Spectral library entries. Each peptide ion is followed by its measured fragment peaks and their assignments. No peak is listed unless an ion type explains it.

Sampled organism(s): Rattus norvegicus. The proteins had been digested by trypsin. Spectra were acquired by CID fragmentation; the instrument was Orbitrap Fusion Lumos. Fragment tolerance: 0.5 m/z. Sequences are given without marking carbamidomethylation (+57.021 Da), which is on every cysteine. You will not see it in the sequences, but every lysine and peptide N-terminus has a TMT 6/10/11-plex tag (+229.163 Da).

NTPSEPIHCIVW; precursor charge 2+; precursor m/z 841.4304
553.30/11 <b8++>; 561.81/3 <y9-H2O++>
619.34/5 <y10++>; 633.33/34 <b9++>
689.87/53 <b10++>; 714.24/6 <y5+>
739.40/100 <b11++>; 758.39/12 <b5+>
924.50/7 <y7+>; 968.52/16 <b7+>
1105.56/10 <b8+>
How sure: 99%

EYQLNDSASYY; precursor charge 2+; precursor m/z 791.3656
345.13/17 <y2+>; 432.18/21 <y3+>
650.32/37 <b3+>; 763.31/15 <b4+>
782.43/100 <prec-H2O++>; 877.39/15 <b5+>
992.55/20 <b6+>; 1079.58/16 <b7+>
1150.60/62 <b8+>; 1219.62/84 <b9-H2O+>
1237.59/50 <b9+>
How sure: 99%

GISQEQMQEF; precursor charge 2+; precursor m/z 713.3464
277.13/18 <y2-H2O+>; 400.30/15 <b2+>
423.17/18 <y3+>; 554.18/20 <y4+>
615.45/18 <b4+>; 682.27/28 <y5+>
704.34/96 <prec-H2O++>; 744.41/20 <b5+>
872.49/57 <b6+>; 1003.52/85 <b7+>
1026.44/14 <y8+>; 1131.63/100 <b8+>
How sure: 99%

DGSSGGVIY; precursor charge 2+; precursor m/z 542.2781
182.11/8 <y1+>; 295.16/32 <y2+>
471.21/2 <b3-H2O+>; 489.25/2 <b3+>
533.37/30 <prec-H2O++>; 690.35/3 <b6+>
789.41/100 <b7+>; 790.37/4 <b7+ iso1>
902.47/43 <b8+>
How sure: 99%

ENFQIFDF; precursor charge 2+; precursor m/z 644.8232
263.02/16 <y2-H2O+>; 281.12/20 <y2+>
410.13/4 <y3-H2O+>; 428.14/40 <y3+>
541.21/15 <y4+>; 620.30/7 <b3+>
635.80/16 <prec-H2O++>; 669.31/3 <y5+>
748.37/42 <b4+>; 749.20/3 <b4+ iso1>
861.52/100 <b5+>; 862.46/5 <b5+ iso1>
1008.53/56 <b6+>; 1123.58/28 <b7+>
1124.52/2 <b7+ iso1>
How sure: 99%